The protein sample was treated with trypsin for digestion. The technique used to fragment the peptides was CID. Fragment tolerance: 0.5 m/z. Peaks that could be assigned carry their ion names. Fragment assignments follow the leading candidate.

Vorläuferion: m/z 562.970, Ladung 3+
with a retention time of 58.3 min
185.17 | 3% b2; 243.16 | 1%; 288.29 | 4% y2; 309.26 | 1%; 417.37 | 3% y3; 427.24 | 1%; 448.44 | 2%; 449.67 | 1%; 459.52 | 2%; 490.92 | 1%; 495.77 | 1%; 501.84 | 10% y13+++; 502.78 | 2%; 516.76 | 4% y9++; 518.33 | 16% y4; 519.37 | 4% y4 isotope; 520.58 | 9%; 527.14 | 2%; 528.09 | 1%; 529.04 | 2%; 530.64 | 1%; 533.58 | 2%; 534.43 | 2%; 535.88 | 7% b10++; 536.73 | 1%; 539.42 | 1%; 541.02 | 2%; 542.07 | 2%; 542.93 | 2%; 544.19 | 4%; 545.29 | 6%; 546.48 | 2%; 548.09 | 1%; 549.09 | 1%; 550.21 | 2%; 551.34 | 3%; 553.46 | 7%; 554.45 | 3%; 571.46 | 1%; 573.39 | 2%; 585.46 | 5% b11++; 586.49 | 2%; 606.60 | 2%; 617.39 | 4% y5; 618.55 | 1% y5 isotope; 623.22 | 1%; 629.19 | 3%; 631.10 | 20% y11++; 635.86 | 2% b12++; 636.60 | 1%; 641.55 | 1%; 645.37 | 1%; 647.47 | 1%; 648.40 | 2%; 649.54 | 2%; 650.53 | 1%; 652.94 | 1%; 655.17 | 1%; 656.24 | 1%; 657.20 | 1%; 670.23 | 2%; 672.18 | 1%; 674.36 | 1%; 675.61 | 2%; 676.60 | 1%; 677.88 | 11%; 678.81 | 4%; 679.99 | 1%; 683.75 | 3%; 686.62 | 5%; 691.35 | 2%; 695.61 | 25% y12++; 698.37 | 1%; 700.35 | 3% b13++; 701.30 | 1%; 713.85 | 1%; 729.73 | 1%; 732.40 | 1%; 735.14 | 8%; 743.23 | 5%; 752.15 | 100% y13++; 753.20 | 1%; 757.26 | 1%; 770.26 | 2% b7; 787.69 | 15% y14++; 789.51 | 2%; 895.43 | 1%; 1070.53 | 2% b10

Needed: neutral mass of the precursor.
It comes to 1685.888 Da, via (m/z − 1.00728) × 3.

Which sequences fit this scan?
LALEDLDKGDVTEIR (confidence 0.99)